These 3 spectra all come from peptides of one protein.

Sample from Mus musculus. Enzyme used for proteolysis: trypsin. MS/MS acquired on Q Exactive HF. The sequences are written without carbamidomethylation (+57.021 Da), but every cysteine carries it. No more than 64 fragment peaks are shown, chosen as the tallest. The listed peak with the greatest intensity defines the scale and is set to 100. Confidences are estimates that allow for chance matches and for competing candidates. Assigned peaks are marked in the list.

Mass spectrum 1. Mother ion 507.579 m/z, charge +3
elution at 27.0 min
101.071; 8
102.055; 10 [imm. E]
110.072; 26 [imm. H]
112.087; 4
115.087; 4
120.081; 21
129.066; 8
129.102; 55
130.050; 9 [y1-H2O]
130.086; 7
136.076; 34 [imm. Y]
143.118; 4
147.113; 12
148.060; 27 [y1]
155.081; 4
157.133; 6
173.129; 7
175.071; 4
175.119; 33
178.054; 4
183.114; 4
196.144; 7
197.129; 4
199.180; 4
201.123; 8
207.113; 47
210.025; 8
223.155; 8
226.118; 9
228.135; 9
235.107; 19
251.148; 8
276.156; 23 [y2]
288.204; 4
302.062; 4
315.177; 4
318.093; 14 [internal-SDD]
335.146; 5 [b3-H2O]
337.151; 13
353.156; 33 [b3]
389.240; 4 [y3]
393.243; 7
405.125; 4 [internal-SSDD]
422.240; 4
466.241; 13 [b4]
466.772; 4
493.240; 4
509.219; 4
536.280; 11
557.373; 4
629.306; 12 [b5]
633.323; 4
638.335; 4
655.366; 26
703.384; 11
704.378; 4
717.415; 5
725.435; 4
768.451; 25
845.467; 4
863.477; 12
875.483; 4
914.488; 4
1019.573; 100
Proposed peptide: TNHIYVSSDDIKE (99%)

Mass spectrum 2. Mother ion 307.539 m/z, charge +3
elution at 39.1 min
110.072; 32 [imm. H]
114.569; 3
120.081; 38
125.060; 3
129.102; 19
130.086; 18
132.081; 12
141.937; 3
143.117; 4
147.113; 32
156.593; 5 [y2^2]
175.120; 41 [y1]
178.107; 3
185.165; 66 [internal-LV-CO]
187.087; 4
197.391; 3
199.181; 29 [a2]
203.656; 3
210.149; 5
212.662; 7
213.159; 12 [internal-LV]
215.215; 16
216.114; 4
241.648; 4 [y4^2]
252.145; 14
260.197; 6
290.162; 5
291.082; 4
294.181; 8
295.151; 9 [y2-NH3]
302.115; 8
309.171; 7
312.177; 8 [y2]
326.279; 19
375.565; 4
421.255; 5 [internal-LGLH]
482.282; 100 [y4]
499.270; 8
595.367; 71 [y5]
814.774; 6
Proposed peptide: LLVLGLHR (95%)

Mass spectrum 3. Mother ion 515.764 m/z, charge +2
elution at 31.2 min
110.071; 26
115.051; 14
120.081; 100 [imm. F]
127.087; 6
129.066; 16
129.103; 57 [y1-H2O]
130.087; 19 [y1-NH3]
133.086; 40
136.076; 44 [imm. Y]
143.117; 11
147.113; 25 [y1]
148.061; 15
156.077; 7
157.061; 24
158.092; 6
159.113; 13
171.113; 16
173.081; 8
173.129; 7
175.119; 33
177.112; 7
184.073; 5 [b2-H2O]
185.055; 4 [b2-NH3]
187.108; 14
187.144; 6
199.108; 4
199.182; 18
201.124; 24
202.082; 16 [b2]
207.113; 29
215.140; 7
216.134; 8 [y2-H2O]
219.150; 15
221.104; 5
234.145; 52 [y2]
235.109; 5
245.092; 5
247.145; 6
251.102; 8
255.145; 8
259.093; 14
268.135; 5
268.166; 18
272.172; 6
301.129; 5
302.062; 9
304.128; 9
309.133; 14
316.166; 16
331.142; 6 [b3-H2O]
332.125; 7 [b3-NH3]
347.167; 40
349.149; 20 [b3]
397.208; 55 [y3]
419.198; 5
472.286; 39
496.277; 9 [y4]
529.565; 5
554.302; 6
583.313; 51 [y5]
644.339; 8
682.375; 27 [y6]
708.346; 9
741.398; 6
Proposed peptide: NSFVSVYSK (99%)

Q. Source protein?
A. Pre-mRNA-processing-splicing factor 8 (Prpf8, Q99PV0).